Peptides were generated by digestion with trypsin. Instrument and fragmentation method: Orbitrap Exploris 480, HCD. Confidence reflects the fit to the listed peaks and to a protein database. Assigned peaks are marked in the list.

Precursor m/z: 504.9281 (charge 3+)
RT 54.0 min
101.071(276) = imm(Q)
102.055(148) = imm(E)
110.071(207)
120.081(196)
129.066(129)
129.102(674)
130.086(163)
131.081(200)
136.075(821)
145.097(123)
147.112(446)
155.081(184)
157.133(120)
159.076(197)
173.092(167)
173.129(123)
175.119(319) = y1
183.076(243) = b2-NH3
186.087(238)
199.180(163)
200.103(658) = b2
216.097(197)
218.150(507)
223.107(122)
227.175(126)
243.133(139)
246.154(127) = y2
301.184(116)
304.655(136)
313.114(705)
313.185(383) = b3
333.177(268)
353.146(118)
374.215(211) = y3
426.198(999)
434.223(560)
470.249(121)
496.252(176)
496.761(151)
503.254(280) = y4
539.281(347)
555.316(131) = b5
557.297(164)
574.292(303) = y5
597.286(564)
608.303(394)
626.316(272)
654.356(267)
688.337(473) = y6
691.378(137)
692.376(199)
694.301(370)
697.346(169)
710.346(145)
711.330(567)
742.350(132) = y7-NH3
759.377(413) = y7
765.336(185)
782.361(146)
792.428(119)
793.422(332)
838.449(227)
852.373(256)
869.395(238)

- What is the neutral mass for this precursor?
  The neutral mass is 1511.762 Da, from (m/z − 1.00728) × 3.

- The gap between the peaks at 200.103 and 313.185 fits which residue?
  Here the gap is 113.082, a match for leucine or isoleucine (L/I) with its residue mass of 113.084.

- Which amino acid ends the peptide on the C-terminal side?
  R (arginine).

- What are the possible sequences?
  AQLIEAQANAEQAR
How sure: high

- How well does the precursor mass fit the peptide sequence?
  Calc. m/z 504.9303, error -4.5 ppm.

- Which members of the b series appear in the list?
  b2, b3 and b5.

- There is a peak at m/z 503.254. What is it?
  The signal at m/z 503.254 corresponds to y4, namely the last 4 residues (EQAR), charge 1+.